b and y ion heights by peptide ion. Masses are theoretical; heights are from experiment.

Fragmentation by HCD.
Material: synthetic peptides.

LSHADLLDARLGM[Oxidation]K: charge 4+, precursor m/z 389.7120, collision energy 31
147.113 19 y1
201.123 12 b2
262.627 10 b5^2+
294.148 2 y2
307.173 1 y8^3+
310.681 1 y5^2+
338.182 10 b3
346.200 100 y6^2+
351.170 4 y3
403.713 50 y7^2+
409.219 7 b4
452.575 14 y12^3+
460.255 38 y8^2+
464.254 6 y4
481.586 19 y13^3+
516.797 9 y9^2+
524.246 58 b5
574.311 7 y10^2+
603.336 1 b11^2+
609.829 19 y11^2+
637.330 28 b6
691.392 7 y6
806.419 14 y7
919.503 5 y8

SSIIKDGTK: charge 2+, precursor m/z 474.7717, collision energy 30
147.113 19 y1
175.071 24 b2
248.160 3 y2
288.155 21 b3
305.182 29 y3
331.198 6 y6^2+
387.740 40 y7^2+
401.239 4 b4
420.209 26 y4
431.256 30 y8^2+
548.304 59 y5
644.361 14 b6
661.388 100 y6
701.383 1 b7
774.472 38 y7
802.430 3 b8
861.504 5 y8

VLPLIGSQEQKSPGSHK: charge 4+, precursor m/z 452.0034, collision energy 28
147.113 10 y1
213.160 38 b2
263.143 6 y5^2+
284.172 4 y2
290.159 2 y8^3+
306.659 3 y6^2+
310.213 7 b3
370.706 4 y7^2+
371.204 5 y3
423.297 6 b4
423.878 2 y12^3+
428.225 7 y4
434.735 5 y8^2+
461.572 5 y13^3+
499.257 11 y9^2+
525.278 33 y5
531.618 76 y15^3+
563.286 5 y10^2+
606.802 11 y11^2+
612.310 23 y6
635.313 83 y12^2+
691.855 100 y13^2+
740.405 11 y7
748.397 31 y14^2+
868.464 5 y8
997.506 3 y9

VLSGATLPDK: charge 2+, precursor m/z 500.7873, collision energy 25
213.160 34 b2
300.192 4 b3
359.193 15 y3
394.711 3 y8^2+
451.253 4 y9^2+
472.277 2 y4
573.324 5 y5
644.361 3 y6
701.383 12 y7
788.415 100 y8
901.499 8 y9